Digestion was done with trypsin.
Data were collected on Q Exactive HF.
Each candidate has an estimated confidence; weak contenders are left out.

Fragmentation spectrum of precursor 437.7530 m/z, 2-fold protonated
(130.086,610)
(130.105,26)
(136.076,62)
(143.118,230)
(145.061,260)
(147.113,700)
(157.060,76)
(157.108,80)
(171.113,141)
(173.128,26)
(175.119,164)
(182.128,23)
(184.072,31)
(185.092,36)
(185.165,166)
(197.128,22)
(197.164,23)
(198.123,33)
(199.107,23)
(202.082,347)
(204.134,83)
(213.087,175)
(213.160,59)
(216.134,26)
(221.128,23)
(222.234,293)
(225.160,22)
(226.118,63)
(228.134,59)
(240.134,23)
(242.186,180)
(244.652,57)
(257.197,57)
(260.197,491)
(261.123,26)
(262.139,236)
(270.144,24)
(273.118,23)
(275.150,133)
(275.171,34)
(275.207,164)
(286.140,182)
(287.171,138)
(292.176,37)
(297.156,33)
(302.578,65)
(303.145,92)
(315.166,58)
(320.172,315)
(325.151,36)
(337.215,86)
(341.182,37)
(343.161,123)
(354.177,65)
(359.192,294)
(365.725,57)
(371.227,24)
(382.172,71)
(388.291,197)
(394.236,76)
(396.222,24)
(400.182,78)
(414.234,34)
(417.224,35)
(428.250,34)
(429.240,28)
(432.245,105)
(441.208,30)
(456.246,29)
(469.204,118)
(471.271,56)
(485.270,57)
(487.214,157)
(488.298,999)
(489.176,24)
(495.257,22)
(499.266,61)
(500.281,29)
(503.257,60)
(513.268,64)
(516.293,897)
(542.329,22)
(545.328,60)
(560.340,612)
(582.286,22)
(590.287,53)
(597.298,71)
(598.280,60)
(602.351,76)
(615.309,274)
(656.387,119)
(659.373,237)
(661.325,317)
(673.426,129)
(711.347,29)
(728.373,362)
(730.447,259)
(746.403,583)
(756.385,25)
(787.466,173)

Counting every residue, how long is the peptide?
The peptide is 9 residues long.

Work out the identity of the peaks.
147.11 y1
260.20 y2
432.25 y4
545.33 y5
602.35 y6
659.37 y7
746.40 y8
216.13 b2
500.28 b6
615.31 b7
130.09 y1-NH3
242.19 y2-H2O
414.23 y4-H2O
198.12 b2-H2O
199.11 b2-NH3
597.30 b7-H2O
598.28 b7-NH3
429.24 parent-NH3++
184.07 int(SGG-H2O)
202.08 int(SGG)
228.13 int(GGL)
286.14 int(LGD)
315.17 int(SGGL)
343.16 int(GLGD)

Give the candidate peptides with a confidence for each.
KSGGLGDLK
Match confidence: 99%
Another precursor seems to contribute: RYPVPDK (2+, m/z 437.74): y2 262.14, b2 320.17, y3 359.19, b3 417.22, b4 516.29, b6 728.37